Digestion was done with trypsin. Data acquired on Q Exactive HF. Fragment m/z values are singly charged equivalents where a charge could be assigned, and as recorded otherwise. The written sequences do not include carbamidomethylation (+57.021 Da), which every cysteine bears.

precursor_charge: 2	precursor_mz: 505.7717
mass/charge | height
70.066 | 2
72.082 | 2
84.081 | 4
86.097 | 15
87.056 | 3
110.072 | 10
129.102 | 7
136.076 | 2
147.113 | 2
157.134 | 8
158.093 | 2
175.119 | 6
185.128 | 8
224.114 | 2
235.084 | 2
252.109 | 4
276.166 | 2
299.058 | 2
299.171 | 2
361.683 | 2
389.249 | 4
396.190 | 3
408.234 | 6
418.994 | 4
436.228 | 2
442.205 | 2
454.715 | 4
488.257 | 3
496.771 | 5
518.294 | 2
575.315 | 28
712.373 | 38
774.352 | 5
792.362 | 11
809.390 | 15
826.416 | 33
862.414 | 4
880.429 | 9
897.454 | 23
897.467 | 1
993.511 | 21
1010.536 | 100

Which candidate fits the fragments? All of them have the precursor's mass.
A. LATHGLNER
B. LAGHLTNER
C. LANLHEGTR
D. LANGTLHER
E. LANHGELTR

E, that is, LANHGELTR. Totals of matched b and y ions: 4 for A, 4 for B, 7 for C, 6 for D and 11 for E.

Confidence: 99%
Fragment assignments: 86.097 = imm L/I; 87.056 = imm N; 110.072 = imm H; 157.134 = a2; 158.093 = y1-NH3; 175.119 = y1; 185.128 = b2; 224.114 = internal NH-CO; 252.109 = internal NH; 276.166 = y2; 299.171 = b3; 389.249 = y3; 408.234 = a4; 436.228 = b4; 496.771 = precursor-H2O²⁺; 518.294 = y4; 575.315 = y5; 712.373 = y6; 809.390 = y7-NH3; 826.416 = y7; 880.429 = y8-NH3; 897.454 = y8; 1010.536 = precursor